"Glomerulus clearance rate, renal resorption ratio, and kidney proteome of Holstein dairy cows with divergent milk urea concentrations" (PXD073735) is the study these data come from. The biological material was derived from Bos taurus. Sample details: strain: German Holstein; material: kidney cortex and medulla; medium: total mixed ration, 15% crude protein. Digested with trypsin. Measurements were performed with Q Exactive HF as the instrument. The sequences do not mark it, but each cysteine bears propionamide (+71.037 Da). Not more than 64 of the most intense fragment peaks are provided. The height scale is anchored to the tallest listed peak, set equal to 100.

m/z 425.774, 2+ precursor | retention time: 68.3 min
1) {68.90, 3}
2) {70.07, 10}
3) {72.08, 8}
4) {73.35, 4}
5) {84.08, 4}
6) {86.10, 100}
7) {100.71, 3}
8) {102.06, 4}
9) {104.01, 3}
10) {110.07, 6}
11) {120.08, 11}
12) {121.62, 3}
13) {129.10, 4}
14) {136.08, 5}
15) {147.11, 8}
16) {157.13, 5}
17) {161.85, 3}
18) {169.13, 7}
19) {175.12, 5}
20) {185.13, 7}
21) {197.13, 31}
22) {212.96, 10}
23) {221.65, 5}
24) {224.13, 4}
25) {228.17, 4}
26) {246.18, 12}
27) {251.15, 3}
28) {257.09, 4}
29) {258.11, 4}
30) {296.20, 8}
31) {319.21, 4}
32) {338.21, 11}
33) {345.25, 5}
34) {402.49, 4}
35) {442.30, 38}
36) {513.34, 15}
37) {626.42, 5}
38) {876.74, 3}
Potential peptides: {"[-17.0265]-QILAPVVK": 0.50, "[-17.0265]-QLLAPVVK": 0.50}
I/L variants: identical fragment masses.
Ions assigned for the first candidate: 70.07 is imm. P | 72.08 is imm. V | 84.08 is imm. K-17 | 86.10 is imm. L/I | 129.10 is y(1)-18 | 147.11 is y(1) | 157.13 is int LA-28 | 185.13 is int LA | 197.13 is a(2) | 221.65 is y(4)^2 | 228.17 is y(2)-18 | 246.18 is y(2) | 296.20 is int PVV | 338.21 is b(3) | 345.25 is y(3) | 442.30 is y(4) | 513.34 is y(5) | 626.42 is y(6)